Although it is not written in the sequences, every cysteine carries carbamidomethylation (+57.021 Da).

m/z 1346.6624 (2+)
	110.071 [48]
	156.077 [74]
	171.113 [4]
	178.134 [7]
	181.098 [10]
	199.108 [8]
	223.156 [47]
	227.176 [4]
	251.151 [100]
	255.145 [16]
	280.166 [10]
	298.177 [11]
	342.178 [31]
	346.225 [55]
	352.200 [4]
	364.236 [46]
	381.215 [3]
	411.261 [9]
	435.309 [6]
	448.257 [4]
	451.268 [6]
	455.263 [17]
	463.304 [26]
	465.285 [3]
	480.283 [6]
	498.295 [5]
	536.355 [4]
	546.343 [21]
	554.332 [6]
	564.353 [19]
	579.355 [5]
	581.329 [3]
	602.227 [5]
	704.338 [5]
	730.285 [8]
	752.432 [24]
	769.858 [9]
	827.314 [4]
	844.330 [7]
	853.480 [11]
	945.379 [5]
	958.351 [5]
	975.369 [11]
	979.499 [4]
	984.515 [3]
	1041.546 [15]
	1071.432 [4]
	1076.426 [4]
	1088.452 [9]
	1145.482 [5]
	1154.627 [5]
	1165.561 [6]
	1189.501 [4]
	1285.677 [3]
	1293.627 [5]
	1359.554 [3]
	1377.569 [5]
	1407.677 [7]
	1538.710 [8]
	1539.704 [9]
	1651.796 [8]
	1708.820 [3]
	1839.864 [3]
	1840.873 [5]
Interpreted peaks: [(156.077, "y1 +H"), (255.145, "y2 +V"), (342.178, "y3 +S"), (455.263, "y4 +I"), (554.332, "y5 +V"), (752.432, "y7 +PT"), (853.480, "y8 +T"), (984.515, "y9 +M"), (1041.546, "y10 +G"), (1154.627, "y11 +I"), (1285.677, "y12 +M"), (251.151, "b2 +HL"), (364.236, "b3 +I"), (463.304, "b4 +V"), (564.353, "b5 +T"), (979.499, "b9"), (1165.561, "b11 +GE"), (1293.627, "b12 +Q"), (1407.677, "b13 +N"), (704.338, "b13²⁺"), (1538.710, "b14 +M"), (769.858, "b14²⁺"), (1651.796, "b15 +I"), (1708.820, "b16 +G"), (1839.864, "b17 +M"), (346.225, "b3-H2O"), (546.343, "b5-H2O"), (223.156, "a2"), (435.309, "a4"), (536.355, "a5"), (171.113, "internal IG"), (181.098, "internal TP-H2O"), (199.108, "internal TP"), (227.176, "internal LI"), (280.166, "internal VTP-H2O"), (298.177, "internal VTP"), (411.261, "internal IVTP"), (498.295, "internal PTVIS"), (602.227, "internal PTGCGE"), (110.071, "imm H"), (1539.704, "b14 13C"), (1840.873, "b17 13C")]
Match: HLIVTPTGCGEQNMIGMTPTVISVH
Probability correct: 99%
PTMs: only the fixed ones
Molecular formula: C115H190N32O36S3
Mass error: -3.0 ppm
Cleavages seen: 18 of 24
Species: Zalophus californianus
Cleavage: one end was not made by the enzyme
Residues whose order the peaks leave open: H1-L2, P6-C9, G10-E11, P19-T20

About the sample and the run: The sample analysed here came from Zalophus californianus. Plasma diluted, reduced (DTT), alkylated (chloroacetamide), LysC/trypsin digested, C18 spin-column cleanup; nanoLC C18 65 min gradient on Orbitrap Fusion Lumos, positive mode, data-dependent HCD, high-resolution MS1 and MS2, label-free MS1 quantification. The sample: material: plasma, undepleted. The digesting enzyme was trypsin. What were the spectra measured on? Orbitrap Fusion Lumos.